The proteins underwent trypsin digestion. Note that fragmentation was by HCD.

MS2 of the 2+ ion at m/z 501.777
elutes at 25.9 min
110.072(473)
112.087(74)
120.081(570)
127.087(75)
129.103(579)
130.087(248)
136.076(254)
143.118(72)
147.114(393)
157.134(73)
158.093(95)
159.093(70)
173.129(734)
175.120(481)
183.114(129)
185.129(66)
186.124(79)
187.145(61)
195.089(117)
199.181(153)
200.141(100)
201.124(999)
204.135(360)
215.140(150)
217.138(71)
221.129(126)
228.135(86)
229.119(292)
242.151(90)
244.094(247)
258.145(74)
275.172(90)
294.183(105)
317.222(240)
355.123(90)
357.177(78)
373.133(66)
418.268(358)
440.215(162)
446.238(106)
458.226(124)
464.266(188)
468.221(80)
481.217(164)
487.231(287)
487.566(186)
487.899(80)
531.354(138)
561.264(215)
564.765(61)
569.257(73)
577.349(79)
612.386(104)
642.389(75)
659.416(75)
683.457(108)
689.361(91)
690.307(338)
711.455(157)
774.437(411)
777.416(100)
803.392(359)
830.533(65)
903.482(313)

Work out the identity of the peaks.
y1 (147.114); y2 (204.135); y3 (317.222); y4 (418.268); y5 (531.354); y6 (659.416); y7 (774.437); y8 (903.482); b2 (229.119); y1-H2O (129.103); y1-NH3 (130.087); y2-H2O (186.124); y6-NH3 (642.389); a2 (201.124); int. DQI (357.177); int. DQIT (458.226)

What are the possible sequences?
VEDQITLGK (0.99)
Probably mixed in: SLLEDEAAR/2 at m/z 502.26, with y1 (175.120); y4 (446.238); y5 (561.264); y6 (690.307); y7 (803.392)